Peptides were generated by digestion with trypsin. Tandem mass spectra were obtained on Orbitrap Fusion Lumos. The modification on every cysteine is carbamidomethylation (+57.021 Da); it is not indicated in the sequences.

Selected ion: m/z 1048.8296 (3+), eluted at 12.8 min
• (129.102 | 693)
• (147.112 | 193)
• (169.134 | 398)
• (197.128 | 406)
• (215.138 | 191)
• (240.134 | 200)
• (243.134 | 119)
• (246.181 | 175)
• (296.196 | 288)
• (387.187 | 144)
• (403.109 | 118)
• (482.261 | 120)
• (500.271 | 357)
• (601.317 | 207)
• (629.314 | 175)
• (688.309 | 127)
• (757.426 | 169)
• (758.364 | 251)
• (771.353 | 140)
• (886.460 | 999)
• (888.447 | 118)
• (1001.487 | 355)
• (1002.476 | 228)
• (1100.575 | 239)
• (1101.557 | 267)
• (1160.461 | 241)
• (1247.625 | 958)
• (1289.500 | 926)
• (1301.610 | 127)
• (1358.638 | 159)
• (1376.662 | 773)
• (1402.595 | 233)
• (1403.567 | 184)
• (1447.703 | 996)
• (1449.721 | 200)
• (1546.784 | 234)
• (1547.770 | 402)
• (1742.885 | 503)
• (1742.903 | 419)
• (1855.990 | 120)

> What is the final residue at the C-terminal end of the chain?
K, lysine.

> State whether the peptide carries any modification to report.
The answer is no.

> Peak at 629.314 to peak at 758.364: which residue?
The separation is 129.050, consistent with glutamate (E) at residue mass 129.043.

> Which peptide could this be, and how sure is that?
LEKEEEEDDGDLPVVAEFVDERPEEVK
Est. probability: 99%

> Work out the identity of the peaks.
ion	m/z
y1-H2O	129.10
y1	147.11
int(PV-CO)	169.13
int(PV)	197.13
a2	215.14
b2	243.13
y2	246.18
int(PVV)	296.20
int(EKE)	387.19
int(DDGD)	403.11
b4-H2O	482.26
b4	500.27
y5	601.32
b5	629.31
y6	757.43
b6	758.36
y7	886.46
y8	1001.49
y9	1100.58
y10	1247.63
b11	1289.50
y11-H2O	1358.64
y11	1376.66
b12	1402.60
y12	1447.70
y13	1546.78
y15	1742.90
y16	1855.99

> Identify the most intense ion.
m/z 886.460 is due to y7, that is, the last 7 residues (ERPEEVK), charge 1+.

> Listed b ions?
b2, b4, b5, b6, b11 and b12.

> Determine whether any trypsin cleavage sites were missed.
Uncut after K3; total 1.